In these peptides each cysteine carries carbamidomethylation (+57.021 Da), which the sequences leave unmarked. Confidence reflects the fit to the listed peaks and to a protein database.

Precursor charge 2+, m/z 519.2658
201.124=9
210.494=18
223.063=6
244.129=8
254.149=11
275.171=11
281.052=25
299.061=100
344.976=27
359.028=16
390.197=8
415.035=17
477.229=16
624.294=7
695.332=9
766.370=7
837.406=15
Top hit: VTAAAFSN(+0.98)GAK, 0.98
Explained intensity: 33%
From protein: Large ribosomal subunit protein uL15 (rplO, B1XJJ0)
Peak identities: {"b2": 201.124, "TAA internal": 244.129, "b3-18": 254.149, "y3": 275.171, "y4": 390.197, "y5": 477.229, "y6": 624.294, "y7": 695.332, "y8": 766.370, "y9": 837.406}

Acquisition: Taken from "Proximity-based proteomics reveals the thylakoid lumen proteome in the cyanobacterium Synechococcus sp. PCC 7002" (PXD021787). The study's record names Synechococcus sp. and Picosynechococcus sp. PCC 7002. The digesting enzyme was trypsin. The mass spectrometer was Q Exactive HF-X. Where isotope peaks gave a fragment's charge, it was converted to its singly charged m/z.